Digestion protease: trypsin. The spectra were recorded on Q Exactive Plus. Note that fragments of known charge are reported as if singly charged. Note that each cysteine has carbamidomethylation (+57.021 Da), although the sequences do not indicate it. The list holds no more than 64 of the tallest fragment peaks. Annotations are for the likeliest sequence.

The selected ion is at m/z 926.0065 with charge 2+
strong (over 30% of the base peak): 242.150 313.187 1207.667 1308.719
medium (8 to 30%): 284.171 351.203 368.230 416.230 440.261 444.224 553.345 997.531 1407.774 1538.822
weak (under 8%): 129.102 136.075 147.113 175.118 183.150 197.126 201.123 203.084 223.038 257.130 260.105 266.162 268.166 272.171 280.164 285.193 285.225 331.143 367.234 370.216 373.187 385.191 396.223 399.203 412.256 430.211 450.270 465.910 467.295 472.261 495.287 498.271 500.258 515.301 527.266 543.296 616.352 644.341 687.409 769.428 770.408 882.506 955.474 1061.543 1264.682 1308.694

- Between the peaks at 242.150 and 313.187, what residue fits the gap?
  For a gap of 71.037, the match is alanine (A), with residue mass 71.037.

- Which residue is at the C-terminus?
  Lysine (K).

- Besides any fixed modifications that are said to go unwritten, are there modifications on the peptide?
  None.

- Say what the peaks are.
  147.11 y1, 284.17 y2, 440.26 y4, 553.35 y5, 882.51 y8, 997.53 y9, 1207.67 y11, 1308.72 y12, 1407.77 y13, 1538.82 y14, 242.15 b3, 313.19 b4, 444.22 b5, 543.30 b6, 644.34 b7, 129.10 y1-18, 266.16 y2-18, 285.19 a4, 416.23 a5, 515.30 a6, 616.35 a7, 201.12 int. VT, 203.08 int. AM, 373.19 int. GLAM

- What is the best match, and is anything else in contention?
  {"AGLAMVTPIDITDLGVHK": "99%"}

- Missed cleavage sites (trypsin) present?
  None present.

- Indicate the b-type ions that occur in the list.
  b3, b4, b5, b6 and b7.